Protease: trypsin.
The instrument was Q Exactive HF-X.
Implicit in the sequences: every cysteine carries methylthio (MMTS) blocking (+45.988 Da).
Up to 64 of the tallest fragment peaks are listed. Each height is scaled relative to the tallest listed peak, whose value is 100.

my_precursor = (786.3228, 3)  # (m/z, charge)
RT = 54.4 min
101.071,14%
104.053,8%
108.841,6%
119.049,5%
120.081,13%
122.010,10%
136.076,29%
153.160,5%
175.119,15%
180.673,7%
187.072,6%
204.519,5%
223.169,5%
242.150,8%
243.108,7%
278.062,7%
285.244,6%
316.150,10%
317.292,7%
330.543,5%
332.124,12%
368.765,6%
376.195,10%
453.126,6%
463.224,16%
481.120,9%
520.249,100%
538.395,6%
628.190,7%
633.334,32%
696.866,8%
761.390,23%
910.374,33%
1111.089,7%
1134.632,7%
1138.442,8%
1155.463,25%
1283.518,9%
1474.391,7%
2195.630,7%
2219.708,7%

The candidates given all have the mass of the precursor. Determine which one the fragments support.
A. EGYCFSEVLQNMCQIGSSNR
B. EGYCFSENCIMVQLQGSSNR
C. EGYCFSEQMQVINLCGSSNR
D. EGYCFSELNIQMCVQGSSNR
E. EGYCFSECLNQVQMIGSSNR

EGYCFSEVLQNMCQIGSSNR, choice A.

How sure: confident, 99%
Marked peaks:
* 175.119 = y1
* 376.195 = y3
* 463.224 = y4
* 520.249 = y5
* 633.334 = y6
* 761.390 = y7
* 910.374 = y8
* 1155.463 = y10
* 1283.518 = y11
* 187.072 = b2
* 1138.442 = y10-NH3
* 332.124 = b3-H2O
* 481.120 = b4-H2O
* 628.190 = b5-H2O
* 242.150 = int(LQ)
* 243.108 = int(QN)
* 278.062 = int(CQ)
* 316.150 = int(SEV)
* 101.071 = immonium Q
* 104.053 = immonium M
* 120.081 = immonium F
* 136.076 = immonium Y